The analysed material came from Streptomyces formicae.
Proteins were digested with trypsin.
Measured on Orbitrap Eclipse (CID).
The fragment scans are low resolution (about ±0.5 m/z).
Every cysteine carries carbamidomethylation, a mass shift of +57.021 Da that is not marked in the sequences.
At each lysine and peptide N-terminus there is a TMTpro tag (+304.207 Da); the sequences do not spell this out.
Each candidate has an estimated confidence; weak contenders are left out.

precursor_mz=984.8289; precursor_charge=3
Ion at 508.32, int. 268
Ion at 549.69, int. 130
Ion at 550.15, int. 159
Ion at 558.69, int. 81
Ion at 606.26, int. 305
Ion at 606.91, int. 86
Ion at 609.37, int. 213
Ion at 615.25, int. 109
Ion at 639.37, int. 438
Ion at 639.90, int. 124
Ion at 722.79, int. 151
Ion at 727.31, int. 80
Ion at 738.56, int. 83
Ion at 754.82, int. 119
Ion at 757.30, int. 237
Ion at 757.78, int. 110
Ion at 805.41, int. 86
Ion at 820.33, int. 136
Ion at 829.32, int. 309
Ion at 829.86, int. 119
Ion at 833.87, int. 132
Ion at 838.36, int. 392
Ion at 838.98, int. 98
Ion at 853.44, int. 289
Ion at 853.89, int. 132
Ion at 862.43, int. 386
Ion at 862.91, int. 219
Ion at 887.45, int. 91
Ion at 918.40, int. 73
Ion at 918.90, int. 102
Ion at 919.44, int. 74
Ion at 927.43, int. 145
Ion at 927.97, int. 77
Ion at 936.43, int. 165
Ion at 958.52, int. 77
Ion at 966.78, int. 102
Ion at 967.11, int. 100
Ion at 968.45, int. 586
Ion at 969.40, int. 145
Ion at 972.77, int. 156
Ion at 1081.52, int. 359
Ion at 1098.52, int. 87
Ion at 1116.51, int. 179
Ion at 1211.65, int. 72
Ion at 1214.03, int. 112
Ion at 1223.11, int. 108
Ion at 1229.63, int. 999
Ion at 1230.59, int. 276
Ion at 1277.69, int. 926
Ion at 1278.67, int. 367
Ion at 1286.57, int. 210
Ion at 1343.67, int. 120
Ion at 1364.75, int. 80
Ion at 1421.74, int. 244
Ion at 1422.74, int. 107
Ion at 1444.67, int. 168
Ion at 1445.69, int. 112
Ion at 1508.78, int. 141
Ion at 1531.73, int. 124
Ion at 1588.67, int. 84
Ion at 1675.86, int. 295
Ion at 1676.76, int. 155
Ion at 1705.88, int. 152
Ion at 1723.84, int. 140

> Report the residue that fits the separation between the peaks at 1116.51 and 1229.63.
Between the peaks lies a gap of 113.12, matching leucine or isoleucine (L/I), for which the residue mass is 113.08.

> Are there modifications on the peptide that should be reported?
No, none to report.

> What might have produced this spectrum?
#1 YTSACQTIGGTSGSPVIDDETGK, probability 99%

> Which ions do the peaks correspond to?
508.32 → y2
609.37 → y3
639.37 → y9^2
722.79 → b11^2
727.31 → b4
738.56 → y4
754.82 → y12^2
805.41 → y13^2
829.32 → b14-H2O^2
833.87 → y14^2
838.36 → b14^2
853.44 → y5
862.43 → y15^2
887.45 → b5
918.90 → y16^2
927.43 → b16-H2O^2
936.43 → b16^2
968.45 → y6
1081.52 → y7
1098.52 → b7-H2O
1116.51 → b7
1211.65 → b8-H2O
1214.03 → b21-H2O^2
1223.11 → b21^2
1229.63 → b8
1230.59 → b8+i
1277.69 → y9
1278.67 → y9+i
1286.57 → b9
1343.67 → b10
1364.75 → y10
1421.74 → y11
1422.74 → y11+i
1444.67 → b11
1445.69 → b11+i
1508.78 → y12
1531.73 → b12
1588.67 → b13
1675.86 → b14
1676.76 → b14+i
1705.88 → y15-H2O
1723.84 → y15

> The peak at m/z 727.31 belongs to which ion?
mz=727.31; ion=b4; description=the first 4 residues (YTSA), charge 1+

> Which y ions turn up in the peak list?
y2, y3, y4, y5, y6, y7, y9, y10, y11, y12, y13, y14, y15 and y16.